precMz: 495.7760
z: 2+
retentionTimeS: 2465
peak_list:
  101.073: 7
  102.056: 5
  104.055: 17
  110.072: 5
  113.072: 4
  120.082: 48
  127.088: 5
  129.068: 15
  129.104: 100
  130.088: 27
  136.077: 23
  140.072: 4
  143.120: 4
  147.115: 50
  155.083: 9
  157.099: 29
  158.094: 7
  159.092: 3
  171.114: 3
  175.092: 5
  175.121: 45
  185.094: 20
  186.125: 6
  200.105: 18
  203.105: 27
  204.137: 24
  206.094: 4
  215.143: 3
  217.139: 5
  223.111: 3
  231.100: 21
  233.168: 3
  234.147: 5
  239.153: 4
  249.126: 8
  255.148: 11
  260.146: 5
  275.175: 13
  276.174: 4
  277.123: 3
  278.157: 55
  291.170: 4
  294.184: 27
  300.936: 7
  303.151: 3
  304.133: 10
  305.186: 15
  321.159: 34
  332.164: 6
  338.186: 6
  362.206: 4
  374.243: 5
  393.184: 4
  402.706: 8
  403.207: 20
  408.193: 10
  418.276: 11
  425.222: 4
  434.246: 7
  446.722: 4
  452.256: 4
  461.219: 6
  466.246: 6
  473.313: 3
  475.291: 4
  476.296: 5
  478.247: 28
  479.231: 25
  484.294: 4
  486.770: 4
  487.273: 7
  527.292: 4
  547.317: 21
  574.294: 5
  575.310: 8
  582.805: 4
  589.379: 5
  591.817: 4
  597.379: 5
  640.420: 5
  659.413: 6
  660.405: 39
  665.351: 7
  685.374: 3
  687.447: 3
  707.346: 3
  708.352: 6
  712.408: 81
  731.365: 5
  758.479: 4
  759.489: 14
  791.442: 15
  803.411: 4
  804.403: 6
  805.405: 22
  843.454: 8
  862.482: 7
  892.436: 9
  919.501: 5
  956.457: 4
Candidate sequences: {"AGAMIEITGK": "high"}
Backbone bonds with an ion: 9 of 9; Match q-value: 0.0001; Measured neutral mass: 989.537 Da
Labelled peaks: y1+ +K = 147.115, y2+ +G = 204.137, y3+ +T = 305.186, y4+ +I = 418.276, y5+ +E = 547.317, y6+ +I = 660.405, y7+ +M = 791.442, y8+ +A = 862.482, y9+ +G = 919.501, b2+ +AG = 129.068, b3+ +A = 200.105, y1-H2O+ = 129.104, y1-NH3+ = 130.088, y2-H2O+ = 186.125, a2+ = 101.073, p-H2O++ = 486.770, immonium E = 102.056, immonium M = 104.055
Further peaks fit a co-eluting peptide: VRDLLDMK, 2+, precursor 495.28. Ions: y2+ = 278.157, y3+ = 393.184, b4+ = 484.294, b5+ = 597.379, b6+ = 712.408, b7+ = 843.454

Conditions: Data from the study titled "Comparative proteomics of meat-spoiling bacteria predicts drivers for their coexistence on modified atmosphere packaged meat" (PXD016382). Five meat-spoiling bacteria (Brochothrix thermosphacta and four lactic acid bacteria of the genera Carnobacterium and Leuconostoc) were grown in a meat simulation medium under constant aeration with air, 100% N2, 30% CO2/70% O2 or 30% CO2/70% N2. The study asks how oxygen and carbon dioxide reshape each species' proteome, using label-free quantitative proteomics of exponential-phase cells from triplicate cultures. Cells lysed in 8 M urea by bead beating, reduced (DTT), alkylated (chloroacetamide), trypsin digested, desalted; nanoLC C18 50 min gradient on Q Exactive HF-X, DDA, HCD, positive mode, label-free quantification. Sample conditions: material: bacterial cells; medium: meat simulation medium; time: exponential growth phase. The peptides come from proteins digested with trypsin. Fragmentation: HCD; instrument: Q Exactive HF-X.